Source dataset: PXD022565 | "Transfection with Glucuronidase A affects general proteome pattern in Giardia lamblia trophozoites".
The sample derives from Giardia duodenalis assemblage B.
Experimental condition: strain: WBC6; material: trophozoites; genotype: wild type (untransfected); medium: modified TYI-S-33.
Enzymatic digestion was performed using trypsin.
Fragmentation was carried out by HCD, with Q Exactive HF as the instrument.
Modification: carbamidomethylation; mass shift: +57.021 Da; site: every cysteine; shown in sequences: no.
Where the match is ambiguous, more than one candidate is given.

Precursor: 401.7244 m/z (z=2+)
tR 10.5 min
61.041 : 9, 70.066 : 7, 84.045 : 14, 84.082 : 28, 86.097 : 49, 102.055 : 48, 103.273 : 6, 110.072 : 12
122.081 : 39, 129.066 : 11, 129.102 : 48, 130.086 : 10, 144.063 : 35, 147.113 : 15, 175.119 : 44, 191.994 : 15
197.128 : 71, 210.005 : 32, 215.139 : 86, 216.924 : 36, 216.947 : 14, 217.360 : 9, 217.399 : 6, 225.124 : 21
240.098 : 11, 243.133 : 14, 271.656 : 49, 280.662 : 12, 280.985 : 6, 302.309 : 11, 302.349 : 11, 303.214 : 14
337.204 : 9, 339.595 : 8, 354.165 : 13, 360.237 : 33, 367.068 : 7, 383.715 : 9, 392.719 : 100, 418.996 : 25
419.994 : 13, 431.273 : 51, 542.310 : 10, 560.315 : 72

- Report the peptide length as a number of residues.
  The peptide has 7 residues.

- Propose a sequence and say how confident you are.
  EIEAGKR (prob. 99%)

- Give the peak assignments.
  84.045	E-H2O immonium
84.082	K-NH3 immonium
86.097	L/I immonium
102.055	a1
129.066	internal AG
175.119	y1
215.139	a2
225.124	b2-H2O
243.133	b2
271.656	y5-H2O++
280.662	y5++
303.214	y2
337.204	y6++
354.165	b3-H2O
360.237	y3
392.719	prec-H2O++
431.273	y4
542.310	y5-H2O
560.315	y5

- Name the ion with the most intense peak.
  For m/z 392.719, the assignment is prec-H2O++: the whole peptide after loss of water.

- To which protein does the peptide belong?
  Bip/Heat shock protein 70 / Zinc finger/ C3HC4 type (QR46_0237, A0A132P0C8), residues 312 to 318.

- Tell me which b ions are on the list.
  b2.

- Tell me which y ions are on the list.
  y1, y2, y3, y4, y5 and y6.